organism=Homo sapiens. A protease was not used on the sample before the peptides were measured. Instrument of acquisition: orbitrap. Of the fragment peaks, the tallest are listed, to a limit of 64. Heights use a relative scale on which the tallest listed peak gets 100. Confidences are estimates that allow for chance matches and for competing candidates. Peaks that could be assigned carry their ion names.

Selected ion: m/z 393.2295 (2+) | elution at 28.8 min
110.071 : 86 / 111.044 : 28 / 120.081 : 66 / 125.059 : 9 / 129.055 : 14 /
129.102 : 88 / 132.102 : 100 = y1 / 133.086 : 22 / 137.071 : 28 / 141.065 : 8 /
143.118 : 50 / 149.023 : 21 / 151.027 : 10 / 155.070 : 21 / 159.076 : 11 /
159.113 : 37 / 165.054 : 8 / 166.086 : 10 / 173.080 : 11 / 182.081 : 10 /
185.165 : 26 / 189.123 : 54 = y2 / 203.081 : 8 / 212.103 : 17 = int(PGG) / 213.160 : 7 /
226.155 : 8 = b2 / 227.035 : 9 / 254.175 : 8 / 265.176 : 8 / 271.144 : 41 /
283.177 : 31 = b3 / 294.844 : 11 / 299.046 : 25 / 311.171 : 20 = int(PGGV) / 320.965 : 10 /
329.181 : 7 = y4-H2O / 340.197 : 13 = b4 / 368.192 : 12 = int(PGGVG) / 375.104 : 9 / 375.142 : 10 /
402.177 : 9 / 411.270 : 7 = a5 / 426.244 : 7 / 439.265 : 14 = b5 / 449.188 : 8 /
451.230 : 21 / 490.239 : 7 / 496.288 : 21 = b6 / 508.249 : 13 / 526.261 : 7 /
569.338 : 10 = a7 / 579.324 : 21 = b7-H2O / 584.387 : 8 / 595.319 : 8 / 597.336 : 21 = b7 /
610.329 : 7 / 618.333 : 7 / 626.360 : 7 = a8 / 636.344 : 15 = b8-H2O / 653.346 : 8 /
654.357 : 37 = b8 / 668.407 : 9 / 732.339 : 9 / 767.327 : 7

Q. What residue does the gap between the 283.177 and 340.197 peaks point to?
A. The difference is 57.020, which corresponds to glycine (G), residue mass 57.021.

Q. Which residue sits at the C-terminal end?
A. Leucine or isoleucine (L/I).

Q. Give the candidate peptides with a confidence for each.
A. KPGGVGTGL
Conf.: secure, 99%

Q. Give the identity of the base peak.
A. The peak at m/z 132.102 is assigned to y1, which represents the last residue (L), charge 1+.

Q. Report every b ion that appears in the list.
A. b2, b3, b4, b5, b6, b7 and b8.

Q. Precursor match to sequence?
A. The calculated m/z equals 393.2294; accordingly, the error equals +0.2 ppm.

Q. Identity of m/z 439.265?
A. Identity of m/z 439.265: b5 - the first 5 residues (KPGGV), charge 1+.